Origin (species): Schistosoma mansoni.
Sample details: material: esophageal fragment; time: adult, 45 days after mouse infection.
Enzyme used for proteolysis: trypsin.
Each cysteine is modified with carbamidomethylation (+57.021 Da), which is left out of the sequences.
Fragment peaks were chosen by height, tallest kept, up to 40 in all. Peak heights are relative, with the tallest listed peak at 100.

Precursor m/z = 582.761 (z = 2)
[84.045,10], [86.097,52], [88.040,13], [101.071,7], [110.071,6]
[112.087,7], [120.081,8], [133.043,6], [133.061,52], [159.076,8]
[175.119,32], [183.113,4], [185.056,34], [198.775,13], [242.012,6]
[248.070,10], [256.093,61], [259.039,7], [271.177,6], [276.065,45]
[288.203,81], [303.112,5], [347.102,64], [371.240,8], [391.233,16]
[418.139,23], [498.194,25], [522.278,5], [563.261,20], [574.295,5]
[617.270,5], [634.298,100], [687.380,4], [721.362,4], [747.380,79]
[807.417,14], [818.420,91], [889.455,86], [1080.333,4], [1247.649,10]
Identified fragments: 175.119 (y1), 288.203 (y2), 563.261 (y4), 634.298 (y5), 747.380 (y6), 818.420 (y7), 889.455 (y8), 276.065 (b2), 347.102 (b3), 418.139 (b4), 271.177 (y2-17), 617.270 (y5-17), 88.040 (a1), 248.070 (a2), 303.112 (internal CAA), 86.097 (immonium L/I), 112.087 (immonium R-17), 133.043 (immonium C(cam))
Best match: DCAAIACDLR
Certainty: very strong, 99%
Theoretical neutral mass: 1163.5063 Da
Share of listed intensity explained: 70%
Bonds covered: 7 of 9
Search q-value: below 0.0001
Protein: Proteasome subunit beta (G4LUJ6)
Position in protein: 18-27
Measured neutral mass: 1163.507 Da